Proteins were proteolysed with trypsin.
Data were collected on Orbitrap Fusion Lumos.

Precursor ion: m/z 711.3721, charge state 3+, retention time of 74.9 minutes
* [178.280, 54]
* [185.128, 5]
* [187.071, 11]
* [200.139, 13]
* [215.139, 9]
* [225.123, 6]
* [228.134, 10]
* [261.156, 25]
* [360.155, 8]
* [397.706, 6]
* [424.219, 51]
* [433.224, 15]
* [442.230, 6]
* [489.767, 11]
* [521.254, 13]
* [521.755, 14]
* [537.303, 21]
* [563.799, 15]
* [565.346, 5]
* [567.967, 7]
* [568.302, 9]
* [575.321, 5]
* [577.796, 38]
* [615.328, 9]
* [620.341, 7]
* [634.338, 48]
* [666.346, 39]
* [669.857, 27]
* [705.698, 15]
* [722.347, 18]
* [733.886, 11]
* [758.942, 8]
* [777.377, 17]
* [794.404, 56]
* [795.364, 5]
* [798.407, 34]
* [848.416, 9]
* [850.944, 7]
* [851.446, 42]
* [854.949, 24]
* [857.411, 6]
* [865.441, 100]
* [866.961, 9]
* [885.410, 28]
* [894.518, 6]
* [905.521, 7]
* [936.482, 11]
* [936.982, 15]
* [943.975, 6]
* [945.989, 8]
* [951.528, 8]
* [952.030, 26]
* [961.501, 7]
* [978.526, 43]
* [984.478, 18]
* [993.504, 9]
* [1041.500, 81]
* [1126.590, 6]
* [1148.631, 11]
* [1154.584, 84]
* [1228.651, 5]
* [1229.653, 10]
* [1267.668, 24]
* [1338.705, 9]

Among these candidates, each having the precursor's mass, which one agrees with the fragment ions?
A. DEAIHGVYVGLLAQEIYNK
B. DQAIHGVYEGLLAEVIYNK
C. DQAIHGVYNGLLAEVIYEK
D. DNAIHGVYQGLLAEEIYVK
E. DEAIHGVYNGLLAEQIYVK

A; DEAIHGVYVGLLAQEIYNK. How many b and y ions match? 27 for A, 7 for B, 2 for C, 4 for D and 4 for E.

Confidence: very strong, 99%
Identified fragments: y_2 +NK at 261.156, y_3 +Y at 424.219, y_4 +I at 537.303, y_5 +E at 666.346, y_6 +Q at 794.404, y_6 2+ at 397.706, y_7 +A at 865.441, y_7 2+ at 433.224, y_8 +L at 978.526, y_8 2+ at 489.767, y_10 +GL at 1148.631, b_7 at 722.347, b_8 +Y at 885.410, b_9 +V at 984.478, b_10 +G at 1041.500, b_10 2+ at 521.254, b_11 +L at 1154.584, b_11 2+ at 577.796, b_12 +L at 1267.668, b_12 2+ at 634.338, b_13 +A at 1338.705, b_13 2+ at 669.857, b_14 2+ +Q at 733.886, b_15 2+ +E at 798.407, b_16 2+ +I at 854.949, b_17 2+ +Y at 936.482, b_18 2+ +N at 993.504, y_6-NH3 at 777.377, y_7-NH3 at 848.416, y_8-NH3 at 961.501, a_8 at 857.411, a_11 at 1126.590, parent-NH3 3+ at 705.698, internal AI at 185.128, internal LAQE at 442.230, b_10 2+ iso1 at 521.755, b_17 2+ iso1 at 936.982